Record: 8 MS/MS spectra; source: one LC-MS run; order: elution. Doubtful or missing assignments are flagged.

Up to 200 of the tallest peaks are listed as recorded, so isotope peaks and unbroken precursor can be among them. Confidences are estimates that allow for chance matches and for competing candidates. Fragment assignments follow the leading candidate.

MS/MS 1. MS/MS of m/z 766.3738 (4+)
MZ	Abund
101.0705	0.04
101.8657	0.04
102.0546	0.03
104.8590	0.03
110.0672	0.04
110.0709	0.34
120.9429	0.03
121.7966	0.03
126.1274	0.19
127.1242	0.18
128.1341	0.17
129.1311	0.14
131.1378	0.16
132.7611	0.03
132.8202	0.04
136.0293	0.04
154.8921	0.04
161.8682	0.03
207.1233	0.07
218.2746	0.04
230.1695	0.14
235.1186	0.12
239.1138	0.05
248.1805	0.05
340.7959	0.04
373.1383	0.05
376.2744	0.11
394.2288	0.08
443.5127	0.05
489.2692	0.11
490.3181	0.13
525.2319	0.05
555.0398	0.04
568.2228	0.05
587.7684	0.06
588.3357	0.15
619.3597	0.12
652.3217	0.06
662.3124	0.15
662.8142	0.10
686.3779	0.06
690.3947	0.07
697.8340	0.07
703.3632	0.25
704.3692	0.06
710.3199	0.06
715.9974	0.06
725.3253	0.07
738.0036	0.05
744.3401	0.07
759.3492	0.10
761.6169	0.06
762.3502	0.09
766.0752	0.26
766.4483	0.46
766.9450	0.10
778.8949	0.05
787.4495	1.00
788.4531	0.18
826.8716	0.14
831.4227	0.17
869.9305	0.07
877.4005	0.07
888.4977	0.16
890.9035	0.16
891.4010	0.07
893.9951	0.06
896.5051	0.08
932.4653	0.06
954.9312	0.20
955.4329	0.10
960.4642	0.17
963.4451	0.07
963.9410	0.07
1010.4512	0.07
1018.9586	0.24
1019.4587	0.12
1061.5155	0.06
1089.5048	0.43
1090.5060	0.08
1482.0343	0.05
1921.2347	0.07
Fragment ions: 101.0705 [imm(Q)], 102.0546 [imm(E)], 110.0709 [imm(H)], 126.1274 [reporter ion], 127.1242 [reporter ion], 128.1341 [reporter ion], 129.1311 [reporter ion], 131.1378 [reporter ion], 207.1233 [int PH-CO], 230.1695 [intact tag], 235.1186 [int PH], 239.1138 [int HT], 373.1383 [int DQE], 376.2744 [y1], 394.2288 [y5^2], 489.2692 [b2], 490.3181 [y2], 588.3357 [b3], 619.3597 [y3], 662.3124 [b9^2], 662.8142 [b9^2 M+1], 690.3947 [y4], 697.8340 [b10^2], 703.3632 [b4], 704.3692 [b4 M+1], 725.3253 [b16^3], 761.6169 [prec-H2O^4], 762.3502 [b11^2], 787.4495 [y5], 788.4531 [y5 M+1], 826.8716 [b12^2], 831.4227 [b5], 869.9305 [y13^2], 888.4977 [y6], 890.9035 [b13^2], 891.4010 [b13^2 M+1], 932.4653 [a6], 954.9312 [b14^2], 955.4329 [b14^2 M+1], 960.4642 [b6], 1010.4512 [b15-NH3^2], 1018.9586 [b15^2], 1019.4587 [b15^2 M+1], 1061.5155 [a7], 1089.5048 [b7], 1090.5060 [b7 M+1]
Peptide: [TMT6plex]-MQVDQEEPHAEEQQQHTPAENK[TMT6plex] via the M+1 peak
How sure: 0.99
Backbone bonds with an ion: 19 of 21
Residues the ladder does not order: M1-Q2, P8-H9

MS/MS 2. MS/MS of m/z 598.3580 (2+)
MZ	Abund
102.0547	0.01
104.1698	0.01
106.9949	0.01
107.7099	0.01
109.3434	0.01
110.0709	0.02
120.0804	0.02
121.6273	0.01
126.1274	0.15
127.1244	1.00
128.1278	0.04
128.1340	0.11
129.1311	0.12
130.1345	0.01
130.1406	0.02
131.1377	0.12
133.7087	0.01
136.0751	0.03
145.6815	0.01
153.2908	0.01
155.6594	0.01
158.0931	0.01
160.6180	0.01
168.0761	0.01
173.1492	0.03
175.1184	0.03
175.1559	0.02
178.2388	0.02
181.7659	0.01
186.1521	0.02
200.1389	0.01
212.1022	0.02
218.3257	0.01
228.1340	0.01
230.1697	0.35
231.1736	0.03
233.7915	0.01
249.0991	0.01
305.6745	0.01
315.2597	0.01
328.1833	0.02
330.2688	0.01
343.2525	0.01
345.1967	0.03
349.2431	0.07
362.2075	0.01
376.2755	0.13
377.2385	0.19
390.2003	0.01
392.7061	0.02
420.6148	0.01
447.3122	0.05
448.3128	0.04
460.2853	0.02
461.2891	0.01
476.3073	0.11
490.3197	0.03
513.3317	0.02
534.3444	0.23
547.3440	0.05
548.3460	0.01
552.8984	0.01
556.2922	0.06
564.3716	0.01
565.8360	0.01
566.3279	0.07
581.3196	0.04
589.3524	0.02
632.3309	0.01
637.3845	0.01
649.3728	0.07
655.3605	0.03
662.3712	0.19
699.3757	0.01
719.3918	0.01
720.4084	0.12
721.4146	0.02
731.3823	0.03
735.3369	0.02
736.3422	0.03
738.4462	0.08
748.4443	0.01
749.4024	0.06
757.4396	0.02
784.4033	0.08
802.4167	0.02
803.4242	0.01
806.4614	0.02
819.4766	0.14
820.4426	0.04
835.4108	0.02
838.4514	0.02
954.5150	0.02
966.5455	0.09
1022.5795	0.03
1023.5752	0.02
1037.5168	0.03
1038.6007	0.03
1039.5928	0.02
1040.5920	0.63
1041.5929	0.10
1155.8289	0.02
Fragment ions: 120.0804 [imm(F)], 126.1274 [reporter ion], 127.1244 [reporter ion], 128.1278 [reporter ion], 128.1340 [reporter ion], 129.1311 [reporter ion], 130.1345 [reporter ion], 130.1406 [reporter ion], 131.1377 [reporter ion], 230.1697 [intact tag], 231.1736 [intact tag M+1], 349.2431 [a1], 376.2755 [y1], 377.2385 [b1], 447.3122 [y2], 476.3073 [b2], 534.3444 [y3], 547.3440 [b3], 548.3460 [b3 M+1], 589.3524 [prec-H2O^2], 649.3728 [y4], 662.3712 [b4], 720.4084 [y5], 721.4146 [a5], 749.4024 [b5], 819.4766 [y6], 820.4426 [b6]
Peptide: [TMT6plex]-FVADSAK[TMT6plex]
How sure: 0.99
Backbone bonds with an ion: 6 of 6
Residues the ladder does not order: none

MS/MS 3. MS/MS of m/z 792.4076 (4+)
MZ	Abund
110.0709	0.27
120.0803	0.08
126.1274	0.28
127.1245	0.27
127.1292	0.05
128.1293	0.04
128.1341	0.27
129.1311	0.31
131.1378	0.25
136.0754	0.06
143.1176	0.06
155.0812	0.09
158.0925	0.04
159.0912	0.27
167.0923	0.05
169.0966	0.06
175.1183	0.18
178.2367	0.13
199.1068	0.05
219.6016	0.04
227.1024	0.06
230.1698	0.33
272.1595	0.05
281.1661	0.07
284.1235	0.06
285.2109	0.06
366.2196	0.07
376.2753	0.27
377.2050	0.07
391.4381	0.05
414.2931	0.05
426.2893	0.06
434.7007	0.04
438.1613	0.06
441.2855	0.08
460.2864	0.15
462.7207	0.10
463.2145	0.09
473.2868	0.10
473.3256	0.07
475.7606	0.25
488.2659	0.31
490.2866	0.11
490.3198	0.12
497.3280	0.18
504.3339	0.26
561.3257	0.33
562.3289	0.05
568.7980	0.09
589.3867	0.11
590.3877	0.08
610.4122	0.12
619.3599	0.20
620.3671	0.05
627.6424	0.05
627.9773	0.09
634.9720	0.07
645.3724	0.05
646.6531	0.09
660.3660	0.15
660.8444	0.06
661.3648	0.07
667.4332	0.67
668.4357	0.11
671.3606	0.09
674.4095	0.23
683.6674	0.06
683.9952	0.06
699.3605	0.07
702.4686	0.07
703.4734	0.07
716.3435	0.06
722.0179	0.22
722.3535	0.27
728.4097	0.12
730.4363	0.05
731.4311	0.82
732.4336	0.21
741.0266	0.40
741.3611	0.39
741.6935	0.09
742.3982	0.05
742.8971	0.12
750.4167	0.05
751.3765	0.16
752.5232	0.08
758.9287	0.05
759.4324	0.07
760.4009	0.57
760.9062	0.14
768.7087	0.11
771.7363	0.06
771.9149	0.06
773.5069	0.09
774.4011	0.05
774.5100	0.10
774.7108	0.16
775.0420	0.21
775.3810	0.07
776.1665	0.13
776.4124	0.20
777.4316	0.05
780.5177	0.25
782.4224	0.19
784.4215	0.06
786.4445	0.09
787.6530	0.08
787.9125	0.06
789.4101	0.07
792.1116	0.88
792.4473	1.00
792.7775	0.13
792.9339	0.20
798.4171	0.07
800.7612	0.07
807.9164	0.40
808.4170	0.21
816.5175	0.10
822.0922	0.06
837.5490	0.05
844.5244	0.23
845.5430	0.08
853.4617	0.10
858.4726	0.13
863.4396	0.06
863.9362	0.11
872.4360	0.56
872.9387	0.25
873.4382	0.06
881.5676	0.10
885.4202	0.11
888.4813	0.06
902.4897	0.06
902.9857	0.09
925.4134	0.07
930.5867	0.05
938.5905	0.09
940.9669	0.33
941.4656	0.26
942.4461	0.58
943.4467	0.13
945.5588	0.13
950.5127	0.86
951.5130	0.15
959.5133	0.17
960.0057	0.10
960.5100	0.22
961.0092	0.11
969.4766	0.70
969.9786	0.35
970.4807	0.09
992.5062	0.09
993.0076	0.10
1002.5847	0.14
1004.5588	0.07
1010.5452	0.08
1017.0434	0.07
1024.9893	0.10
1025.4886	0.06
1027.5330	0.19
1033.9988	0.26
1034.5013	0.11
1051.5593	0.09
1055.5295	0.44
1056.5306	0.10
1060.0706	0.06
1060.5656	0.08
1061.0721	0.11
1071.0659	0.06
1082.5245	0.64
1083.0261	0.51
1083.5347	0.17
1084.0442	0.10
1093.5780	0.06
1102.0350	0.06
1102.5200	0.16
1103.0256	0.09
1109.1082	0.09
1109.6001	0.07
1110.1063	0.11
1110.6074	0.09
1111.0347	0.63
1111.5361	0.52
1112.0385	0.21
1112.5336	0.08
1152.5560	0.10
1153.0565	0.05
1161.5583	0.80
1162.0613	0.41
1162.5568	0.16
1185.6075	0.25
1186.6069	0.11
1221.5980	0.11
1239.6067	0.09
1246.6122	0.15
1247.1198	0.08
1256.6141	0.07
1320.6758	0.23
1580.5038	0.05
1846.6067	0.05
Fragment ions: 110.0709 [imm(H)], 126.1274 [reporter ion], 127.1245 [reporter ion], 127.1292 [reporter ion], 128.1293 [reporter ion], 128.1341 [reporter ion], 129.1311 [reporter ion], 131.1378 [reporter ion], 155.0812 [int GP], 158.0925 [y1-NH3], 175.1183 [y1], 199.1068 [int PE-CO], 227.1024 [int PE], 230.1698 [intact tag], 272.1595 [int GIT], 284.1235 [int GPE], 377.2050 [b1], 426.2893 [b2-CH4SO], 460.2864 [y4], 490.2866 [b2], 497.3280 [b3-CH4SO], 561.3257 [b3], 562.3289 [b3 M+1], 610.4122 [b4-CH4SO], 627.6424 [y16^3], 627.9773 [y16^3 M+1], 646.6531 [y17^3], 660.3660 [y6], 661.3648 [y6 M+1], 667.4332 [b5-CH4SO], 668.4357 [b5-CH4SO M+1], 671.3606 [y12^2], 674.4095 [b4], 722.0179 [y19^3], 722.3535 [y19^3 M+1], 731.4311 [b5], 732.4336 [b5 M+1], 741.0266 [y20^3], 741.3611 [y20^3 M+1], 741.6935 [y20^3 M+2], 751.3765 [y13^2], 774.7108 [y21^3], 775.0420 [y21^3 M+1], 775.3810 [y21^3 M+2], 776.1665 [prec-CH4SO^4], 776.4124 [prec-CH4SO^4 M+1], 780.5177 [b6-CH4SO], 787.6530 [prec-H2O^4], 787.9125 [prec-H2O^4 M+1], 789.4101 [y7], 807.9164 [y14^2], 808.4170 [y14^2 M+1], 863.4396 [y15-H2O^2], 863.9362 [y15-H2O^2 M+1], 872.4360 [y15^2], 872.9387 [y15^2 M+1], 873.4382 [y15^2 M+2], 881.5676 [b7-CH4SO], 888.4813 [y8], 938.5905 [b8-CH4SO], 940.9669 [y16^2], 941.4656 [y16^2 M+1], 945.5588 [b7], 959.5133 [y9], 960.5100 [y9 M+1], 969.4766 [y17^2], 969.9786 [y17^2 M+1], 970.4807 [y17^2 M+2], 1002.5847 [b8], 1024.9893 [y18-H2O^2], 1025.4886 [y18-H2O^2 M+1], 1033.9988 [y18^2], 1034.5013 [y18^2 M+1], 1082.5245 [y19^2], 1083.0261 [y19^2 M+1], 1083.5347 [y19^2 M+2], 1084.0442 [y19^2 M+3], 1102.0350 [y20-H2O^2], 1102.5200 [y20-NH3^2], 1103.0256 [y20-NH3^2 M+1], 1111.0347 [y20^2], 1111.5361 [y20^2 M+1], 1112.0385 [y20^2 M+2], 1112.5336 [y20^2 M+3], 1152.5560 [y21-H2O^2], 1153.0565 [y21-H2O^2 M+1], 1161.5583 [y21^2], 1162.0613 [y21^2 M+1], 1162.5568 [y21^2 M+2], 1185.6075 [y11], 1186.6069 [y11 M+1], 1246.6122 [y23^2], 1247.1198 [y23^2 M+1]
Peptide: [TMT6plex]-M[Oxidation]LALGITGPEGHELC[Carbamidomethyl]RPEAVEAEATLR via the M+1 peak
How sure: 0.90
Backbone bonds with an ion: 22 of 26
Residues the ladder does not order: P17-E18, A22-E23, A24-L26

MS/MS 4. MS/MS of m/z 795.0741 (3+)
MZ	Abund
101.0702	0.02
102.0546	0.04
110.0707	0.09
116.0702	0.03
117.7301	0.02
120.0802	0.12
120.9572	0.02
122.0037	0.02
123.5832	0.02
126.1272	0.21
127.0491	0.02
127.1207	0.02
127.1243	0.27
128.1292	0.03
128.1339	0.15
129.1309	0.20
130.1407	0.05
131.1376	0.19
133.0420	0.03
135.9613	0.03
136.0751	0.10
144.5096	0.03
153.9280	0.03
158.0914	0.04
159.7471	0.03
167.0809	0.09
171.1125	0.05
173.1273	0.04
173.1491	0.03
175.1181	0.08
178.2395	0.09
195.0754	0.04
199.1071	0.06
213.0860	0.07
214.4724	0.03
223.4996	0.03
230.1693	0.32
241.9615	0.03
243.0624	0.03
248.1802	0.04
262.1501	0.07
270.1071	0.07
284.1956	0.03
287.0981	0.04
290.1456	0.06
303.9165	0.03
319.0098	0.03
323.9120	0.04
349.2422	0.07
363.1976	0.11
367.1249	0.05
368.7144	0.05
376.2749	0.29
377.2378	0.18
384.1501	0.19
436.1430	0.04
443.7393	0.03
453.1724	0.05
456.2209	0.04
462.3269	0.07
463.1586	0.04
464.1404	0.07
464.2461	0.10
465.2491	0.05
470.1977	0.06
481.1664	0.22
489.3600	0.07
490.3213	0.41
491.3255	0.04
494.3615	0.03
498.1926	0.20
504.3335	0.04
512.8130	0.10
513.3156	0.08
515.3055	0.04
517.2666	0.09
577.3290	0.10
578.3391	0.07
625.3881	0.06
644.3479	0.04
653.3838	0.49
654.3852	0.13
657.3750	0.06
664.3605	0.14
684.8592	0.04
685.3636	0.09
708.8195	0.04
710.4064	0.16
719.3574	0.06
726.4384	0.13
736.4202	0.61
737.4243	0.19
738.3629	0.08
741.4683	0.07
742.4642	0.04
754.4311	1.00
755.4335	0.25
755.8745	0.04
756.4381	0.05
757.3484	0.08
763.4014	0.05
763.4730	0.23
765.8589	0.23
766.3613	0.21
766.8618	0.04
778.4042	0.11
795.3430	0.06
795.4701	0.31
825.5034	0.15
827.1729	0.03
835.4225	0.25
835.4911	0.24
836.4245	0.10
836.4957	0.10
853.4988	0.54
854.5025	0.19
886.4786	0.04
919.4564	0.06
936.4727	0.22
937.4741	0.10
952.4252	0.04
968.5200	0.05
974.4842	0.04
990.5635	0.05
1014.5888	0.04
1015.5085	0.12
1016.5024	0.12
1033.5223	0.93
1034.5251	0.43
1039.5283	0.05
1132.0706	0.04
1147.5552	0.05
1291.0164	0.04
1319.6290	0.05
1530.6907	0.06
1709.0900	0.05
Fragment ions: 120.0802 [imm(F)], 126.1272 [reporter ion], 127.1207 [reporter ion], 127.1243 [reporter ion], 128.1292 [reporter ion], 128.1339 [reporter ion], 129.1309 [reporter ion], 130.1407 [reporter ion], 131.1376 [reporter ion], 136.0751 [imm(Y)], 158.0914 [y1-NH3], 171.1125 [int PT-CO], 175.1181 [y1], 199.1071 [int PT], 230.1693 [intact tag], 262.1501 [y2], 287.0981 [int NGN[Deamidated]], 349.2422 [a1], 363.1976 [y3], 377.2378 [b1], 384.1501 [int PNGN[Deamidated]], 462.3269 [a2], 464.2461 [y4], 465.2491 [y4 M+1], 490.3213 [b2], 491.3255 [b2 M+1], 498.1926 [int PNGN[Deamidated]N], 517.2666 [y10^2], 577.3290 [y5], 578.3391 [y5 M+1], 625.3881 [a3], 653.3838 [b3], 654.3852 [b3 M+1], 664.3605 [y6], 708.8195 [y14-NH3^2], 726.4384 [a4], 736.4202 [b4-H2O], 737.4243 [b4-H2O M+1], 754.4311 [b4], 755.4335 [b4 M+1], 756.4381 [b4 M+2], 757.3484 [y15-NH3^2], 765.8589 [y15^2], 766.3613 [y15^2 M+1], 766.8618 [y15^2 M+2], 778.4042 [y7], 825.5034 [a5], 835.4225 [y8], 835.4911 [b5-H2O], 836.4245 [y8 M+1], 836.4957 [b5-H2O M+1], 853.4988 [b5], 854.5025 [b5 M+1], 936.4727 [y9], 937.4741 [y9 M+1], 1015.5085 [y10-H2O], 1016.5024 [y10-H2O M+1], 1033.5223 [y10], 1034.5251 [y10 M+1]
Peptide: [TMT6plex]-FLYTVPNGN[Deamidated]NPTGNSLTTSR
How sure: 0.20
Competing matches: [TMT6plex]-FLYTVPN[Deamidated]GNNPTGNSLTTSR, probability 0.15
Localization is not certain.

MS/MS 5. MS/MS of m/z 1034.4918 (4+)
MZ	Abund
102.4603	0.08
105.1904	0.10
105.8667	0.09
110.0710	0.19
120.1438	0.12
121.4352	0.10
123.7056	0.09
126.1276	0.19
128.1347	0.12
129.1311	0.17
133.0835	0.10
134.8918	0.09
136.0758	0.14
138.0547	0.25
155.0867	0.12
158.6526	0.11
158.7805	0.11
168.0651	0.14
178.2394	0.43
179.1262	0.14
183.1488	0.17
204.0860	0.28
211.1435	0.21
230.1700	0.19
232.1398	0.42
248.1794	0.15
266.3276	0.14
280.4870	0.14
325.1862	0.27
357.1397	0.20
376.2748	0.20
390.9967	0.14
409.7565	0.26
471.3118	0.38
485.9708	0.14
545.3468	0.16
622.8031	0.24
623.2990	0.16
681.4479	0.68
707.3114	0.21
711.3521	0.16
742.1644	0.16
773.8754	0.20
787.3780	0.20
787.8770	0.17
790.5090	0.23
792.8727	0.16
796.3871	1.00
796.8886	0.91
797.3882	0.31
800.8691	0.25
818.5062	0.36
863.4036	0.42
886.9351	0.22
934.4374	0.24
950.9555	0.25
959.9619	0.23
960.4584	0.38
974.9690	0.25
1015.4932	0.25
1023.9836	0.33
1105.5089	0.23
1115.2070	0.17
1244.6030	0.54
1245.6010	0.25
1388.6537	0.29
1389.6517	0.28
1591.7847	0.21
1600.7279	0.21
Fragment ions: 110.0710 [imm(H)], 126.1276 [reporter ion], 128.1347 [reporter ion], 129.1311 [reporter ion], 136.0758 [imm(Y)], 183.1488 [int PL-CO], 211.1435 [int PL], 230.1700 [intact tag], 232.1398 [y2], 325.1862 [int PLN], 357.1397 [int PN[Deamidated]GS], 409.7565 [b6^2], 471.3118 [b3], 622.8031 [y13^2], 623.2990 [y13^2 M+1], 681.4479 [b5], 707.3114 [y6], 787.3780 [b13-H2O^2], 787.8770 [b13-H2O^2 M+1], 790.5090 [a6], 796.3871 [b13^2], 796.8886 [b13^2 M+1], 797.3882 [b13^2 M+2], 800.8691 [y17^2], 818.5062 [b6], 863.4036 [y8], 934.4374 [y9], 950.9555 [b16-H2O^2], 959.9619 [b16^2], 960.4584 [b16^2 M+1], 1015.4932 [y10-H2O], 1023.9836 [b17^2], 1105.5089 [b18^2], 1244.6030 [y13], 1245.6010 [y13 M+1], 1388.6537 [y15], 1389.6517 [y15 M+1], 1600.7279 [y17]
Peptide: [TMT6plex]-GLAPLHWADDDGNPTEQYPLNPN[Deamidated]GSPGGVAGVC[Carbamidomethyl]SLDGR via the M+1 peak
How sure: 0.90
Backbone bonds with an ion: 14 of 37
Residues the ladder does not order: G1-A3, P4-L5, W7-N13, P14-E16, P19-N21, P22-N23, G24-S25, P26-V29, G31-V32, C33-D36, G37-R38

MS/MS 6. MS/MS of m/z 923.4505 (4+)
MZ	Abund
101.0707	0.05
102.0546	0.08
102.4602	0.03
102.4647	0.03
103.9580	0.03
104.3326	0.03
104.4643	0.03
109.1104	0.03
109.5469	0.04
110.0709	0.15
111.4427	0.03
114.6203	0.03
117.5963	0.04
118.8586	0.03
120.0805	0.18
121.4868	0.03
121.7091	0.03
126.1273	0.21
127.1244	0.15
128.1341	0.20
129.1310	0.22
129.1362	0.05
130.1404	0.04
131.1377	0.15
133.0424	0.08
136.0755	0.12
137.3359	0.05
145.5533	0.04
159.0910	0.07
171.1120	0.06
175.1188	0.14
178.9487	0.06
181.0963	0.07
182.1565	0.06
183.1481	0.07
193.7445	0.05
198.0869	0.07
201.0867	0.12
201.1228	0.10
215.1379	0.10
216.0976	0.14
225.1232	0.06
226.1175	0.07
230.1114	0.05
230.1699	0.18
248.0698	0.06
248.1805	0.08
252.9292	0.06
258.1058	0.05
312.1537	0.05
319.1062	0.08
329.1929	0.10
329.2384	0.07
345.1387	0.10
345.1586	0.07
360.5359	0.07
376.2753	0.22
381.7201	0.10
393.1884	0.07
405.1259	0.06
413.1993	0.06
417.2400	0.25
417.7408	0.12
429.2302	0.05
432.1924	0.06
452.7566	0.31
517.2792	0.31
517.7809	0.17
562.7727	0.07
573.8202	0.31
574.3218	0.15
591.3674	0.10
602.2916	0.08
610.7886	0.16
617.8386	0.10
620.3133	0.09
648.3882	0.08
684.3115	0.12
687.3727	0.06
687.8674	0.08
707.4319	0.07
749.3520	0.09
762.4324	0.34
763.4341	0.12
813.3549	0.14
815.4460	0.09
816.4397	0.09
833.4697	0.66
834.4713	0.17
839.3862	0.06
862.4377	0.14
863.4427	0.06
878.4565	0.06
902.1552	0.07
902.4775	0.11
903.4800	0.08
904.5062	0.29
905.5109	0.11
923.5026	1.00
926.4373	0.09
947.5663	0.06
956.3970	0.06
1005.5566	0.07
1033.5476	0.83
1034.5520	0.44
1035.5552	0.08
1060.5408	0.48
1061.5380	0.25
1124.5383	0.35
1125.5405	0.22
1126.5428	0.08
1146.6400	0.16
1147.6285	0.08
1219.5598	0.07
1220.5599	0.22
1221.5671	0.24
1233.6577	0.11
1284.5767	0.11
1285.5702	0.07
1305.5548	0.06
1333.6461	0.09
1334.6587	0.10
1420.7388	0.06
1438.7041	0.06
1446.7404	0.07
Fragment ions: 101.0707 [imm(Q)], 102.0546 [imm(E)], 126.1273 [reporter ion], 127.1244 [reporter ion], 128.1341 [reporter ion], 129.1310 [reporter ion], 129.1362 [reporter ion], 130.1404 [reporter ion], 131.1377 [reporter ion], 133.0424 [imm(C(cam))], 136.0755 [imm(Y)], 175.1188 [y1], 230.1699 [intact tag], 319.1062 [int SC[Carbamidomethyl]A], 329.1929 [y3-CH4SO], 329.2384 [b1], 345.1387 [int SQE], 345.1586 [int C[Carbamidomethyl]AL], 393.1884 [y3], 432.1924 [int ISC[Carbamidomethyl]A], 562.7727 [y9^2], 591.3674 [b3], 620.3133 [y5-CH4SO], 648.3882 [b4], 684.3115 [y5], 749.3520 [y6-CH4SO], 762.4324 [b6], 763.4341 [b6 M+1], 813.3549 [y6], 833.4697 [b7], 834.4713 [b7 M+1], 862.4377 [y7-CH4SO], 863.4427 [y7-CH4SO M+1], 904.5062 [b8], 905.5109 [b8 M+1], 926.4373 [y7], 1005.5566 [a9], 1033.5476 [b9], 1034.5520 [b9 M+1], 1035.5552 [b9 M+2], 1060.5408 [y9-CH4SO], 1061.5380 [y9-CH4SO M+1], 1124.5383 [y9], 1125.5405 [y9 M+1], 1126.5428 [y9 M+2], 1146.6400 [b10], 1147.6285 [b10 M+1], 1220.5599 [y10-CH4SO], 1221.5671 [y10-CH4SO M+1], 1233.6577 [b11], 1284.5767 [y10], 1285.5702 [y10 M+1]
Peptide: [TMT6plex]-VVYGGGAAEISC[Carbamidomethyl]ALAVSQEADQC[Carbamidomethyl]PTLEQYAM[Oxidation]R via the M+1 peak
How sure: 0.85
Backbone bonds with an ion: 16 of 31
Residues the ladder does not order: V2-Y3, C12-Q22, P24-T25, Q28-Y29, A30-M31

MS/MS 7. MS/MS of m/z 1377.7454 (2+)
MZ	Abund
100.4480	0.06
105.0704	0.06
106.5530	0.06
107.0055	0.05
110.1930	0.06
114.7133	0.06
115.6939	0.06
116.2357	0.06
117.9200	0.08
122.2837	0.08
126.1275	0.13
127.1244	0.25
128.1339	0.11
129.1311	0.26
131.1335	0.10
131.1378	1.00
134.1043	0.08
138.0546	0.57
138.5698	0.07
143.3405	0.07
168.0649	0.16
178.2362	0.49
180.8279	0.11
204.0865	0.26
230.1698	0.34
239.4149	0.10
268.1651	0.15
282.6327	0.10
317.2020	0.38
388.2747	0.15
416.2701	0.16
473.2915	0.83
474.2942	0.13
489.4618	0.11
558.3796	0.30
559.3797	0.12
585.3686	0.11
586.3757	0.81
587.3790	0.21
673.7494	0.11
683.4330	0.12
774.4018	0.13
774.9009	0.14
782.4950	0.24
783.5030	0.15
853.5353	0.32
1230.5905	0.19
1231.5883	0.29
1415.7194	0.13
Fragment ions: 126.1275 [reporter ion], 127.1244 [reporter ion], 128.1339 [reporter ion], 129.1311 [reporter ion], 131.1335 [reporter ion], 131.1378 [reporter ion], 230.1698 [intact tag], 268.1651 [int GLP], 317.2020 [b1], 388.2747 [a2], 416.2701 [b2], 473.2915 [b3], 474.2942 [b3 M+1], 558.3796 [a4], 559.3797 [a4 M+1], 586.3757 [b4], 587.3790 [b4 M+1], 683.4330 [b5], 782.4950 [b6], 783.5030 [b6 M+1], 853.5353 [b7], 1230.5905 [y9], 1231.5883 [y9 M+1]
Peptide: [TMT6plex]-SVGLPVAVQC[Carbamidomethyl]VALPWQEELC[Carbamidomethyl]LR via the M+1 peak
How sure: 0.90
Backbone bonds with an ion: 8 of 21
Residues the ladder does not order: V8-L13, P14-R22

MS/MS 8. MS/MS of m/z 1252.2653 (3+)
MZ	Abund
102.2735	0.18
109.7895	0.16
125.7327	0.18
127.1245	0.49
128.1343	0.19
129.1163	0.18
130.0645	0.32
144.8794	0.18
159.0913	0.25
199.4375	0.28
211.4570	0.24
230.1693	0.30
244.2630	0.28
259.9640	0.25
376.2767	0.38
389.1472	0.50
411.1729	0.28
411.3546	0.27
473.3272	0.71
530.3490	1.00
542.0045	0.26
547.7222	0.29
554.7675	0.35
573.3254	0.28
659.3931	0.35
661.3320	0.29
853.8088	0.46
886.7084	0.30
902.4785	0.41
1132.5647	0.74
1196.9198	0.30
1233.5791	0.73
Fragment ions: 127.1245 [reporter ion], 128.1343 [reporter ion], 159.0913 [imm(W)], 230.1693 [intact tag], 376.2767 [y1], 389.1472 [int IC[Carbamidomethyl]D], 473.3272 [y2], 530.3490 [y3], 659.3931 [y4], 661.3320 [b5], 902.4785 [b7], 1132.5647 [y8], 1233.5791 [b10]
Peptide: [TMT6plex]-ATDGSLQSEDWTLNMEIC[Carbamidomethyl]DIINETEEGPK[TMT6plex] via the M+1 peak
How sure: 0.75
Competing matches: [TMT6plex]-ATDGSLQSEDWTLN[Deamidated]MEIC[Carbamidomethyl]DIINETEEGPK[TMT6plex], probability 0.15
Deamidation and a 13C precursor both add about 1 Da.

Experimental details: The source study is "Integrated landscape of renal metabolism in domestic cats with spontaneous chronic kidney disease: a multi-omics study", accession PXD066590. Sample from Felis catus. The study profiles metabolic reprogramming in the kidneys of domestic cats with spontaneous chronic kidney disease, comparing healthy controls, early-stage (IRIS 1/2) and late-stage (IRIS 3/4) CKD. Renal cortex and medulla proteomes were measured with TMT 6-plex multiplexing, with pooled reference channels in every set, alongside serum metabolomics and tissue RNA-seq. Experimental condition: material: kidney cortex. The peptides come from proteins digested with trypsin. Spectra from Orbitrap Fusion Lumos.